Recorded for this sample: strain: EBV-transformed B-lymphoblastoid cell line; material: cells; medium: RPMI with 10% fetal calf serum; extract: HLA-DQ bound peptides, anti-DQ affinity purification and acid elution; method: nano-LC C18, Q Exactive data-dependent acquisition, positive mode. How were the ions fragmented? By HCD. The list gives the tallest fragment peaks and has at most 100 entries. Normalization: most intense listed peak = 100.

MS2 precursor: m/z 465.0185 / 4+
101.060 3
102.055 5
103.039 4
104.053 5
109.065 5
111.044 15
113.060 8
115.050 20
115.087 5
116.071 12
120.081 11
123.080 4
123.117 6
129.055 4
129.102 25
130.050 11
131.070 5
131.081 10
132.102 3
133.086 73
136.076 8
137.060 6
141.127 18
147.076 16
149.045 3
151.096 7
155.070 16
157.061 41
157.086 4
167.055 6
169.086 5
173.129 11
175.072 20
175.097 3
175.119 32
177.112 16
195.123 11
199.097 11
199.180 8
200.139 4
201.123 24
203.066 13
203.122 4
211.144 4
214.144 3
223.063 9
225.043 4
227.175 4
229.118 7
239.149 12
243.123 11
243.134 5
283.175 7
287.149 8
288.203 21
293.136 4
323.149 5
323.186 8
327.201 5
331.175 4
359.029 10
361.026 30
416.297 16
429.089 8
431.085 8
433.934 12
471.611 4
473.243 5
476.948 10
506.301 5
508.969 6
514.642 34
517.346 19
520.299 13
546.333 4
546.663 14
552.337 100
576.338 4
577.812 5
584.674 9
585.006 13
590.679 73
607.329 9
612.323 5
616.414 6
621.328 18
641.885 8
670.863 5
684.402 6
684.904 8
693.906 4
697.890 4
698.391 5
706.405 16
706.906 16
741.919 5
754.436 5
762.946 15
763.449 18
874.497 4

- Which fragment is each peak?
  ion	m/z
y1+ +R	175.119
y2+ +L	288.203
y3+ +K	416.297
y4+ +T	517.346
y5+ +V	616.414
y7+ +EE	874.497
y10+++ +RLR	433.934
y11+++ +E	476.948
y12+++ +L	514.642
y13+++ +L	552.337
y14+++ +D	590.679
b2+ +SD	203.066
b10++	621.328
b11++ +V	670.863
y3-NH3++	200.139
y10-NH3++	641.885
y11-NH3++	706.405
y12-NH3++	762.946
b10-H2O++	612.323
a2+	175.072
E immonium	102.055
y11-NH3++ M+1	706.906
y12-NH3++ M+1	763.449

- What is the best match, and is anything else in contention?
  SDLLERLREEVTKLR (prob. 0.99)

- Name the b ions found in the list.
  b2, b10 and b11.